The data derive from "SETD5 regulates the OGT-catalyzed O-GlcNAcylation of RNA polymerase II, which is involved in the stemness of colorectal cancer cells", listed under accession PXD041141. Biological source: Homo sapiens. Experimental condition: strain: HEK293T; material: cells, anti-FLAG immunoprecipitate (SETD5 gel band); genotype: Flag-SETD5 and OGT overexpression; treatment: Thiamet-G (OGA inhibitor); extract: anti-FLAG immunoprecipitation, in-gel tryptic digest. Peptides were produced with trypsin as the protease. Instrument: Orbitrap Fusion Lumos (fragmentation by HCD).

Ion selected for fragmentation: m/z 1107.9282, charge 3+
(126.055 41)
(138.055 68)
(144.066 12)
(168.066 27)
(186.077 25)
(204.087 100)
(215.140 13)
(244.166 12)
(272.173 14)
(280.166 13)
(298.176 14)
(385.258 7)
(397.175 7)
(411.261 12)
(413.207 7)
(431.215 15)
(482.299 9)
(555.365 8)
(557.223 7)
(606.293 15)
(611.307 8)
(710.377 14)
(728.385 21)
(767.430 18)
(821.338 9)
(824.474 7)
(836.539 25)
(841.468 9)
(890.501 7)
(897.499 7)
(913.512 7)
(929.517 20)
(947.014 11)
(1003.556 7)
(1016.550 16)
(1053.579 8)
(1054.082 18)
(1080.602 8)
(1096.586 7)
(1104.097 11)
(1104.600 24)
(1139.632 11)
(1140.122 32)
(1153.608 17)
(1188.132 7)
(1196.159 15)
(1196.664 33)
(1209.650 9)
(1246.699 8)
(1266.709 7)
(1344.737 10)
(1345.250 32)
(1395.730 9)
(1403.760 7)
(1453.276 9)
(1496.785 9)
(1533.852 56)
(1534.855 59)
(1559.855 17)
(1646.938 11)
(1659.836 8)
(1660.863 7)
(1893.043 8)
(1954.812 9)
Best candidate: ITTDPTVLATTLNMLPGLIHSPLIC(cam)TTPK with O-linked sugar of composition HexNAc1 (+203.079 Da) (unlocalised) (90%)
Measured neutral mass: 3320.763 Da
Labelled peaks:
244.166 → y2
606.293 → y5
929.517 → y8
1016.550 → y9
1153.608 → y10
1533.852 → y14
767.430 → y14^2
1646.938 → y15
1053.579 → y19^2
1104.097 → y20^2
1139.632 → y21^2
1196.159 → y22^2
215.140 → b2
431.215 → b4
728.385 → b7
841.468 → b8
298.176 → b3-H2O
413.207 → b4-H2O
611.307 → b6-H2O
710.377 → b7-H2O
1096.586 → b11-H2O
138.055 → ox HexNAc fragment
144.066 → ox HexNAc fragment
168.066 → ox HexNAc-2H2O
186.077 → ox HexNAc-H2O
204.087 → ox HexNAc
1559.855 → Y0^2
411.261 → PTVL internal
482.299 → PTVLA internal
1054.082 → y19^2+i
1104.600 → y20^2+i
1196.664 → y22^2+i
1534.855 → y14+i